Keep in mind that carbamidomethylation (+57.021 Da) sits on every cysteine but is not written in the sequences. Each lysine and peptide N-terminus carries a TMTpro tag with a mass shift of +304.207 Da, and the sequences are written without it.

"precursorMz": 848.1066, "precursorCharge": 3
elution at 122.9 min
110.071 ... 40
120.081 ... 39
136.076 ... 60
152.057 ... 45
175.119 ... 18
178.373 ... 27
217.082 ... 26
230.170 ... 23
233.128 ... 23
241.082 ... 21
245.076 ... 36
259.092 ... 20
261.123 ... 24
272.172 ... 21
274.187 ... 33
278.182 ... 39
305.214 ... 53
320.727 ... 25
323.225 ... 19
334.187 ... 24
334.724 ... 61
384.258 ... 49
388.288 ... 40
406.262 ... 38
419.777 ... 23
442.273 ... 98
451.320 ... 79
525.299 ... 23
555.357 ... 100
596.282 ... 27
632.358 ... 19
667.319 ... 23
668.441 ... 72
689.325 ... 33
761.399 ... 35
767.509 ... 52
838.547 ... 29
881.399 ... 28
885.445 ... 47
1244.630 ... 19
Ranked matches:
1. HIIVACEGNPYVPVHFDATV	0.90
Modifications: only the fixed ones
Molecular formula: C110[13C]7H177N27[15N]2O32S
Calculated mass: 2541.3011 Da
Share of listed intensity explained: 62%
Backbone bonds with an ion: 8 of 19
Precursor neutral mass: 2541.298 Da
Fragment ions: imm. H = 110.071, imm. F = 120.081, imm. Y = 136.076, PY-CO internal = 233.128, PY internal = 261.123, b2++ = 278.182, intact tag = 305.214, PVH internal = 334.187, b3++ = 334.724, b4++ = 384.258, b5++ = 419.777, b1 = 442.273, b2 = 555.357, PVHFD internal = 596.282, PVHFDA internal = 667.319, b3 = 668.441, y6 = 689.325, b4 = 767.509, b5 = 838.547, y8 = 885.445, y11 = 1244.630

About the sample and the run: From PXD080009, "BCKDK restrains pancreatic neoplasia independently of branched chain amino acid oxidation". Sample: Mus musculus. The sample: material: pancreas tissue; extract: phosphopeptide enrichment (Fe-NTA). Protease for the digest: trypsin. The mass spectrometer used was Orbitrap Fusion Lumos, with HCD as the fragmentation method.